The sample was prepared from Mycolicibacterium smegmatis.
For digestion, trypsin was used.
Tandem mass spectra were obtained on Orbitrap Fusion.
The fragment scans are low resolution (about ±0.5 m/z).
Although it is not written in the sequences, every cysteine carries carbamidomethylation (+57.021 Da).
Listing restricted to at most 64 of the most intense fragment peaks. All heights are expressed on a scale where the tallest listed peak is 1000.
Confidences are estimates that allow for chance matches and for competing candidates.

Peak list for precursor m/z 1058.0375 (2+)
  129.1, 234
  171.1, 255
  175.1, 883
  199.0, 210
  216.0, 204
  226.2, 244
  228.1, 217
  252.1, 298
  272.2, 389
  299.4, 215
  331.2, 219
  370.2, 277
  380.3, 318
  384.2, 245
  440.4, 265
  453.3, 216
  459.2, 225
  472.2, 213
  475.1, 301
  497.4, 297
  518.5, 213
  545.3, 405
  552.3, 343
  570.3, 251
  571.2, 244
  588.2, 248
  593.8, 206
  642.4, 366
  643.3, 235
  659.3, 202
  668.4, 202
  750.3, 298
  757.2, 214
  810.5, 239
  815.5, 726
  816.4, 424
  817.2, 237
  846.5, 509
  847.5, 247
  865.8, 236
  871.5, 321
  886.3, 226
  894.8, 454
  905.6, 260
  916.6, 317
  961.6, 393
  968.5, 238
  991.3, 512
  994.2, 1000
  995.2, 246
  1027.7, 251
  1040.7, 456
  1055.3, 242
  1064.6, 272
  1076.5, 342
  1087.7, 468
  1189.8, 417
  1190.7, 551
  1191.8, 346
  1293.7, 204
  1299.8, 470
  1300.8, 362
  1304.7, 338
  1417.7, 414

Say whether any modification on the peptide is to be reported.
No modifications to list.

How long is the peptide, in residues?
Length: 22 residues.

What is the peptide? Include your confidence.
1. GAPTAGGSVLDLDDGSQVTAKR (prob. 0.99)

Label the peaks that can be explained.
y20²⁺ at 994.2, y1 at 175.1, y8 at 846.5, y11 at 1189.8, y13 at 1417.7, y9 at 961.6, y10 at 1076.5, y12 at 1304.7, b5-H2O at 380.3, a5 at 370.2, y8+i at 847.5, b3 at 226.2, b2 at 129.1